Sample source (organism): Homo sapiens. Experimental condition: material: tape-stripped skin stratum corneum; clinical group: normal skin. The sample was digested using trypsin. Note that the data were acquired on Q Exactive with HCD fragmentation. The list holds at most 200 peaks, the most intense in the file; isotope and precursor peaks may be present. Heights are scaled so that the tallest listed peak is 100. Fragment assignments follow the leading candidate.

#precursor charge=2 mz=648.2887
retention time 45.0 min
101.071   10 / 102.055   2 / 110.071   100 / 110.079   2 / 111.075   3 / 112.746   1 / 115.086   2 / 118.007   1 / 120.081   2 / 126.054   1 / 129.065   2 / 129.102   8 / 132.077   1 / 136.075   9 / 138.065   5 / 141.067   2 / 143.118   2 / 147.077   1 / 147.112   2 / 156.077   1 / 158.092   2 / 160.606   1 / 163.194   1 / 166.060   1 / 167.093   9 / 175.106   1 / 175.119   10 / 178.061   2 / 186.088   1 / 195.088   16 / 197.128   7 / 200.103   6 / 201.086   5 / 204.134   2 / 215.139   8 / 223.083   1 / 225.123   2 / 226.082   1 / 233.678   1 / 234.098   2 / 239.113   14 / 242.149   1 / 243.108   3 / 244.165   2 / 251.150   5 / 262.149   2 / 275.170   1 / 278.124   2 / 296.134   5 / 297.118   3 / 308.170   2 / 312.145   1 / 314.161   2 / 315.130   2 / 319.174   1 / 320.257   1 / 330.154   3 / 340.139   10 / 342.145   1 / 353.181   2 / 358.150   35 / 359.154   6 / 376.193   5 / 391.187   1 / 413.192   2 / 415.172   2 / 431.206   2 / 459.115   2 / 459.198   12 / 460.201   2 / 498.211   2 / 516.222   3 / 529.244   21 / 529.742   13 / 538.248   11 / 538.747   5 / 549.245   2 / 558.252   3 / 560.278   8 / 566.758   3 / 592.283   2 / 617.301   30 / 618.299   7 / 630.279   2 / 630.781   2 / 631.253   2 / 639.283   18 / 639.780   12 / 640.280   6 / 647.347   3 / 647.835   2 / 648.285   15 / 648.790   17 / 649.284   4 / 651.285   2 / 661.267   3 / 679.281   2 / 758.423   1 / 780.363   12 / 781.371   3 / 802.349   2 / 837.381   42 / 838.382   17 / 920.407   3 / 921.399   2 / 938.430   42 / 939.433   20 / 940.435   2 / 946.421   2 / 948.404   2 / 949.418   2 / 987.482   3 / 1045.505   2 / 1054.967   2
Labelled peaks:
175.119 → y(1)
262.149 → y(2)
319.174 → y(3)
376.193 → y(4)
560.278 → y(6)
617.301 → y(7)
780.363 → y(8)
837.381 → y(9)
938.430 → y(10)
538.248 → y(11)²⁺
566.758 → y(12)²⁺
358.150 → b(3)
459.198 → b(4)
516.222 → b(5)
679.281 → b(6)
158.092 → y(1)-NH3
921.399 → y(10)-NH3
529.244 → y(11)-H2O²⁺
558.252 → y(12)-NH3²⁺
498.211 → b(5)-H2O
661.267 → b(6)-H2O
330.154 → a(3)
431.206 → a(4)
651.285 → a(6)
639.283 → precursor-H2O²⁺
167.093 → int. GH-CO
195.088 → int. GH
239.113 → int. HT
278.124 → int. GHT-H2O
296.134 → int. GHT
110.071 → immonium H
136.075 → immonium Y
111.075 → immonium H+i
359.154 → b(3)+i
460.201 → b(4)+i
529.742 → y(11)-H2O²⁺+i
538.747 → y(11)²⁺+i
618.299 → y(7)+i
639.780 → precursor-H2O²⁺+i
640.280 → precursor-H2O²⁺+2i
781.371 → y(8)+i
838.382 → y(9)+i
939.433 → y(10)+i
940.435 → y(10)+2i
Likeliest peptide: YGHTGYGPSGGSR - almost certain
Monoisotopic mass: 1294.5691 Da
Precursor mass error: -4.8 ppm
Share of listed intensity explained: 72%
Bond coverage: 11 of 12
Organism: Homo sapiens
Observed mass: 1294.563 Da
Peptide ends: one end was not made by the enzyme
Order not shown by the fragments: P8-S9